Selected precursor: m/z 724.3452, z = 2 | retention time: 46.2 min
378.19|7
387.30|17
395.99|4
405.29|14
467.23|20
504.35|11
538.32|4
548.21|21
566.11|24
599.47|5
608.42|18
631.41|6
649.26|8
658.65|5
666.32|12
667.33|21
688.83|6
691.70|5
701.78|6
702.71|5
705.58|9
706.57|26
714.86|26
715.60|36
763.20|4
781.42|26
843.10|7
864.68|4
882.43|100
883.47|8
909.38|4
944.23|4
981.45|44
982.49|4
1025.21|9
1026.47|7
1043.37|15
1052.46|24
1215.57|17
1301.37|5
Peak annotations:
b3-H2O 378.19
y3 405.29
b4 467.23
y4 504.35
a5 538.32
b5-H2O 548.21
b5 566.11
y10-H2O 2+ 599.47
y10 2+ 608.42
y5 or b6 667.33
precursor-H2O 2+ 715.60
y6 781.42
y7 882.43
y7 iso1 883.47
y8 981.45
y8 iso1 982.49
b9-NH3 1026.47
b9 1043.37
y9 1052.46
y10 1215.57
Suggested sequence: MTYAVTNYVEEK
Reliability: 99%
Mods: none
Chemical formula: C64H98N14O22S
Intensity explained: 71%
Backbone bonds with an ion: 7 of 11
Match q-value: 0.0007
Residues the ladder does not order: M1-T2, N7-Y8, E10-K12

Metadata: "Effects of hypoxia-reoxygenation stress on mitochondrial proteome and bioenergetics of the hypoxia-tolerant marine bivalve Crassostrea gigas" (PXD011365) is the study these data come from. organism=Magallana gigas. The sample: material: gill mitochondria. Digest: trypsin. The fragmentation method was CID. Fragments were measured at unit resolution, so match them within 0.5 m/z.